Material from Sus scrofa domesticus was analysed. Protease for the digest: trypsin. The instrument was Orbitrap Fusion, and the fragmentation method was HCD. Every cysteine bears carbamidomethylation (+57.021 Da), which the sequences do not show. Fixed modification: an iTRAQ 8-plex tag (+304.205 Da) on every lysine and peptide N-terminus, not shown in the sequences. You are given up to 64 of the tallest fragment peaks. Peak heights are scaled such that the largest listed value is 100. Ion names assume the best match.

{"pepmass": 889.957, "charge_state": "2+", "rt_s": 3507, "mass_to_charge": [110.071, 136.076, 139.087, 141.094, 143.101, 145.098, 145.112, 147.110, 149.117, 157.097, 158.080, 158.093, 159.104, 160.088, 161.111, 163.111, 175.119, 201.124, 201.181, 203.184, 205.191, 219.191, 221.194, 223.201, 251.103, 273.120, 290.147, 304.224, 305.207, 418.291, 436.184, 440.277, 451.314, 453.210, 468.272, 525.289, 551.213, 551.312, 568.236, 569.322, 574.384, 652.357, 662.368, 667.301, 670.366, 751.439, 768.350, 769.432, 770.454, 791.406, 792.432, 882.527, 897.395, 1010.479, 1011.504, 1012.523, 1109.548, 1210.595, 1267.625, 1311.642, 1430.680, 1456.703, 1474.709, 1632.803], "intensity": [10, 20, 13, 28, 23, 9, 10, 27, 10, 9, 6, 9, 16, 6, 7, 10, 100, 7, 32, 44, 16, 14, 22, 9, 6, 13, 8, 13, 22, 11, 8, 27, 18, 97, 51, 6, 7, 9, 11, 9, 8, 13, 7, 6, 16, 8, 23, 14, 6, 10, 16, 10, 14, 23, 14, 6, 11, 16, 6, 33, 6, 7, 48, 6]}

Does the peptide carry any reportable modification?
No, none.

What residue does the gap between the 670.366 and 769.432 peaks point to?
The spacing comes out at 99.066. That corresponds to valine (V), residue mass 99.068.

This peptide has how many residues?
Length: 12 residues.

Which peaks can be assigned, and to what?
175.119 y1+; 453.210 y3+; 468.272 b1+; 1311.642 y11+; 440.277 a1+; 1010.479 y8+; 768.350 y6+; 136.076 Imm-Y; 1210.595 y10+; 670.366 b3+; 897.395 y7+; 769.432 b4+; 273.120 y2-NH3+; 652.357 b3-H2O+; 1109.548 y9+; 568.236 y4+; 882.527 b5+; 569.322 b2+; 551.312 b2-H2O+; 158.093 y1-NH3+; 436.184 y3-NH3+; 751.439 b4-H2O+; 290.147 y2+; 201.124 TV internal; 551.213 y4-NH3+; 667.301 y5+

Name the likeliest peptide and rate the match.
  YTTVLETVDYDR - very strong

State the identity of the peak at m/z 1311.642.
Identity of m/z 1311.642: y11+ - the last 11 residues (TTVLETVDYDR), charge 1+.

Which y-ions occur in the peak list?
y1, y2, y3, y4, y5, y6, y7, y8, y9, y10 and y11.

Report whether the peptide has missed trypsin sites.
No missed cleavages.

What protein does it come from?
Nebulin isoform 3 (A0A481BBQ7), residues 4652 to 4663; number of other genes with the same peptide: 83.